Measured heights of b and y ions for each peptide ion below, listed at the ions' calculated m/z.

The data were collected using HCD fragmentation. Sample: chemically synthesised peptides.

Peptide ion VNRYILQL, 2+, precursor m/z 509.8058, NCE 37
```
132.102; 31 y_1+
214.119; 4 b_2+
260.160; 9 y_2+
267.145; 2 b_4++
323.687; 3 b_5++
370.220; 39 b_3+
533.283; 47 b_4+
646.367; 100 b_5+
759.451; 63 b_6+
805.493; 3 y_6+
887.510; 16 b_7+
919.536; 6 y_7+
```

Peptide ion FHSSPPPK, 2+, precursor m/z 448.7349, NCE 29
```
147.113; 9 y_1+
244.166; 58 y_2+
278.629; 14 b_5++
285.135; 100 b_2+
327.156; 9 b_6++
341.218; 37 y_3+
372.167; 6 b_3+
375.201; 88 y_7++
438.271; 75 y_4+
459.199; 13 b_4+
525.303; 16 y_5+
556.251; 26 b_5+
612.335; 79 y_6+
653.304; 4 b_6+
749.394; 4 y_7+
```

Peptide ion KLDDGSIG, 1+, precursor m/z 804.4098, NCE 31
```
189.123; 10 y_2+
242.186; 13 b_2+
357.213; 59 b_3+
472.240; 100 b_4+
529.262; 20 b_5+
563.231; 8 y_6+
616.294; 71 b_6+
676.315; 9 y_7+
729.378; 77 b_7+
```